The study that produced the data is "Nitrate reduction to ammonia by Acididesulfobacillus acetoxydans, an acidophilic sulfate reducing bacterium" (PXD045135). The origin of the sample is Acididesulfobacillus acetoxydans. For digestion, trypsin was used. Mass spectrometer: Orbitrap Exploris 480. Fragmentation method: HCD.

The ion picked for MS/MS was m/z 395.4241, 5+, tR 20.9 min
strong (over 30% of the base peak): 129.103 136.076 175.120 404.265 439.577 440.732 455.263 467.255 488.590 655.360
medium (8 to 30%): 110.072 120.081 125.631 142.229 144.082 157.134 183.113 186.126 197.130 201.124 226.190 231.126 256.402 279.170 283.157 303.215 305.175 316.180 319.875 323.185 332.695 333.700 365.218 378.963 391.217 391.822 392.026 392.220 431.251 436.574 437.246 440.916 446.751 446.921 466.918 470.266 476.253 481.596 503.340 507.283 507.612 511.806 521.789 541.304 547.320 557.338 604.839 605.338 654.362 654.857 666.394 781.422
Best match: GKHIEVTDALKDYVTKR
Confidence: 0.99
Elemental formula: C87H145N25O27 | Monoisotopic mass: 1972.0742 Da | Matched intensity: 59% | Source protein: Ribosome hibernation promoting factor (hpf, A0A8S0XUT2) | Residues whose order the peaks leave open: G1-K2, I4-E5
Fragment annotation: y3 = 404.27 | y1 = 175.12 | y7²⁺ = 455.26 | y11²⁺ = 655.36 | b8²⁺ = 440.73 | imm(Y) = 136.08 | y9³⁺ = 365.22 | y6 = 781.42 | y2 = 303.22 | y8²⁺ = 511.81 | y11³⁺ = 437.25 | p-NH3⁵⁺ = 392.03 | y5²⁺ = 333.70 | internal VT = 201.12 | y12³⁺ = 470.27 | y10²⁺+i = 605.34 | imm(H) = 110.07 | y9²⁺ = 547.32 | y5 = 666.39 | b12³⁺ = 436.57 | y10²⁺ = 604.84 | p-H2O⁵⁺ = 391.82 | y6²⁺ = 391.22 | b9²⁺ = 476.25 | b3-H2O = 305.18 | y7-NH3²⁺ = 446.75 | b2 = 186.13 | b12²⁺+i = 654.86 | y4 = 503.34 | b3 = 323.19 | b12²⁺ = 654.36 | b6²⁺ = 332.70 | b5²⁺ = 283.16 | internal VT-H2O = 183.11